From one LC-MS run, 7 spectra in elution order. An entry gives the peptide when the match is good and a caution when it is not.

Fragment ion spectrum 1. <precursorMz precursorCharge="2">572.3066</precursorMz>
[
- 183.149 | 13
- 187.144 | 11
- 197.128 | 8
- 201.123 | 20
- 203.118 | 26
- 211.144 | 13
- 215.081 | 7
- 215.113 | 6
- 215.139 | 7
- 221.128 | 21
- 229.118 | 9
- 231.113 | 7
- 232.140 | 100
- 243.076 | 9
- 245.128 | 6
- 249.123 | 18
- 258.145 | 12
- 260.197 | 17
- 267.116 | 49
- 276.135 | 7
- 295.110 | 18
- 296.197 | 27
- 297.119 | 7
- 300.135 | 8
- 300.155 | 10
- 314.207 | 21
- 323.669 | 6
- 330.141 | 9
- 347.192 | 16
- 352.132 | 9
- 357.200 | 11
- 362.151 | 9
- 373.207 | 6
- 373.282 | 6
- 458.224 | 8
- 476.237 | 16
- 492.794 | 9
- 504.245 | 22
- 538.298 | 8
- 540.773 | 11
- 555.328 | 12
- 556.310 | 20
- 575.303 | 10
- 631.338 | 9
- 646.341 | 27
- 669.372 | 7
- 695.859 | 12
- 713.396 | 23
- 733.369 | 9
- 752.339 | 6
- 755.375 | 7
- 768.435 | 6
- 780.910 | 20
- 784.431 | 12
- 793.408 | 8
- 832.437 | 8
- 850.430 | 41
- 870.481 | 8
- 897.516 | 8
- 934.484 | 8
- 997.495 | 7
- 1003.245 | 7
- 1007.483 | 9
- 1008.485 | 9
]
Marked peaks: no assignments
Suggested sequence: no reliable match
Some peaks fit a peptide that may have been co-isolated: M[+15.9949]FGFAVEAEK/2 at m/z 572.77, with 295.110 is b2, 347.192 is y3, 352.132 is b3, 476.237 is y4, 575.303 is y5, 646.341 is y6, 793.408 is y7, 850.430 is y8, 997.495 is y9

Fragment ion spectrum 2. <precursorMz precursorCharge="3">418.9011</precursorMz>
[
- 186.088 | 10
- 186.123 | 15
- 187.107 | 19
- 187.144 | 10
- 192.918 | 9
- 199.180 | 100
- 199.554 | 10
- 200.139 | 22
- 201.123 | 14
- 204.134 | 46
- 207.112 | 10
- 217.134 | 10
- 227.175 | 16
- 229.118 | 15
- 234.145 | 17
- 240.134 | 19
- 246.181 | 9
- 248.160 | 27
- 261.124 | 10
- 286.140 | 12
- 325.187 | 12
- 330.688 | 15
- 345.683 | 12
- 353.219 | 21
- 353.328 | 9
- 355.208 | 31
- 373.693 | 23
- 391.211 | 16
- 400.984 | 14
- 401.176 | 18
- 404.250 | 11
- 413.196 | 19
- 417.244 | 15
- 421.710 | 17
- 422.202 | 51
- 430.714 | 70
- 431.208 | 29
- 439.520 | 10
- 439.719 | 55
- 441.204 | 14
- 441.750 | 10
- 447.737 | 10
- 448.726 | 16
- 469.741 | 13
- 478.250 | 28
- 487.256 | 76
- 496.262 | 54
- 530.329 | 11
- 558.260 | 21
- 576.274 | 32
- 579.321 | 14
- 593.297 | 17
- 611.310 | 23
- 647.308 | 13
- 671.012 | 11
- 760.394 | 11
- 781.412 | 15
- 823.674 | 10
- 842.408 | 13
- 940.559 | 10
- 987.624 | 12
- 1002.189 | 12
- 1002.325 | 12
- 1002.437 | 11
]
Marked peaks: no assignments
Suggested sequence: no confident match

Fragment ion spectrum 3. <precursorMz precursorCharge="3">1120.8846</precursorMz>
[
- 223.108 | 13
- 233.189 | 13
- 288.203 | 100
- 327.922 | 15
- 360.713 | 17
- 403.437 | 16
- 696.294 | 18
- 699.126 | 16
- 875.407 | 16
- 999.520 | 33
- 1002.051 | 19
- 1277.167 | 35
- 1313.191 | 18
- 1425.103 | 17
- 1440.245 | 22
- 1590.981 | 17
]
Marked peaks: no assignments
Suggested sequence: no confident match

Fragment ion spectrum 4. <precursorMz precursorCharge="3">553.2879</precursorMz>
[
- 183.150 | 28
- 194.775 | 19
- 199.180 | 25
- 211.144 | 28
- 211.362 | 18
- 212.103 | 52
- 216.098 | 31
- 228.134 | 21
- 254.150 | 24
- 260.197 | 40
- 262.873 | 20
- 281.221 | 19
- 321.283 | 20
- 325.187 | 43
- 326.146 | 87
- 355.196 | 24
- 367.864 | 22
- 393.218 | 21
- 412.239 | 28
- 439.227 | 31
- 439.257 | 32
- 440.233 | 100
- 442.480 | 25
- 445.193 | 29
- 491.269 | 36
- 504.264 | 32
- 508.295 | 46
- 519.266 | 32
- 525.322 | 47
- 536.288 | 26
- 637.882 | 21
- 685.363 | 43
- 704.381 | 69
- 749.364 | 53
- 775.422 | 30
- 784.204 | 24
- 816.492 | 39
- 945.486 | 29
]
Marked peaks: 260.197 is y2, 504.264 is y4, 704.381 is y6, 775.422 is y7
Suggested sequence: MKFFIDTASLDEIK
Est. probability: 0.80

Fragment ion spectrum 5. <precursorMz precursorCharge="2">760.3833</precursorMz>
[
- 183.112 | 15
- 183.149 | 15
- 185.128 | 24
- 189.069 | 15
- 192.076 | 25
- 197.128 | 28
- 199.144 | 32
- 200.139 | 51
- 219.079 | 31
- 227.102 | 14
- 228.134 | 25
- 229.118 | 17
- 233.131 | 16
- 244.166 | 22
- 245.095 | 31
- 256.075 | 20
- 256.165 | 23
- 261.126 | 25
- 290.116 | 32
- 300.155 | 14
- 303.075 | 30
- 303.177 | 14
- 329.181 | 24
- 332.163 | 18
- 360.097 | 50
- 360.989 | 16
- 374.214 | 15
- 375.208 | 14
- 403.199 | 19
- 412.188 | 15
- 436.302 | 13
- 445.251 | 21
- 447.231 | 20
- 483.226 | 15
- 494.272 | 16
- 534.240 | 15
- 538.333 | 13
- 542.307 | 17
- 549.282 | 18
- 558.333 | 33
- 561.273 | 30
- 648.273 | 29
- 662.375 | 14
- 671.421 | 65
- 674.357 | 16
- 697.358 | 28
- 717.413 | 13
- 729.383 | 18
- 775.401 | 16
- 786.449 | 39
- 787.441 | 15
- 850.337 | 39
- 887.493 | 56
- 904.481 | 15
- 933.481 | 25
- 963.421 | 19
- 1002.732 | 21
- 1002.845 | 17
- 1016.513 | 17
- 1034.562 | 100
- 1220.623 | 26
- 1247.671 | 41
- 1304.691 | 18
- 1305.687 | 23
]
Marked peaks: no assignments
Suggested sequence: no reliable match

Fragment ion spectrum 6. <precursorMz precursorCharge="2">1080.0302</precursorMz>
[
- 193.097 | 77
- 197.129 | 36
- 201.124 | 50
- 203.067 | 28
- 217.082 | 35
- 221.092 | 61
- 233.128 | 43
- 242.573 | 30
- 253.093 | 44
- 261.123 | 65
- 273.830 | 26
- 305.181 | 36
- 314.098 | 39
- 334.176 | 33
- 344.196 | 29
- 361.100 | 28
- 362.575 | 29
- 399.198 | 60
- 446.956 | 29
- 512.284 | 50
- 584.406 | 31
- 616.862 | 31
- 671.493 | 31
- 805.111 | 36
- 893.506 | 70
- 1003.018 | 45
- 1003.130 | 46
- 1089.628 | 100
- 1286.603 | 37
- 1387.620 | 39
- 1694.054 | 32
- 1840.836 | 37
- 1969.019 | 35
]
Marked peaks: 305.181 is y3, 893.506 is y8, 1089.628 is y10, 201.124 is b2
Suggested sequence: ISDSEEFDFPVFTLNLSAK
Est. probability: 0.60

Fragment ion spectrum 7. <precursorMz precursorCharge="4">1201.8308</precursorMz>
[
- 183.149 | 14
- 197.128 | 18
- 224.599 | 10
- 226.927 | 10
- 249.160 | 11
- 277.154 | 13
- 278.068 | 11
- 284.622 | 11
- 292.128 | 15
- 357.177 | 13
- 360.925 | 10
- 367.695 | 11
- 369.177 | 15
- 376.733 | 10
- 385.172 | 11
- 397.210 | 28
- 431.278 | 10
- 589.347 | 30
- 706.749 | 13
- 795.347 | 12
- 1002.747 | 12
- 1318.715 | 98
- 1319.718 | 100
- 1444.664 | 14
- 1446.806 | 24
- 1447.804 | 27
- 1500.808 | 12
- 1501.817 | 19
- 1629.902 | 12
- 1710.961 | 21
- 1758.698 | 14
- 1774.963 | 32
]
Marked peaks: no assignments
Suggested sequence: unknown

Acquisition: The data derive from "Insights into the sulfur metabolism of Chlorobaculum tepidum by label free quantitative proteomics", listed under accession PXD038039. Origin (species): Chlorobaculum tepidum TLS. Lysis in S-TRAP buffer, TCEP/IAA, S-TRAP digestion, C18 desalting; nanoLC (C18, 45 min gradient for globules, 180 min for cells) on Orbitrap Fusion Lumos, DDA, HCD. Conditions of this sample: material: whole cell lysate; time: 40 hours post incubation. Cleavage enzyme: trypsin. Note that fragmentation was by HCD.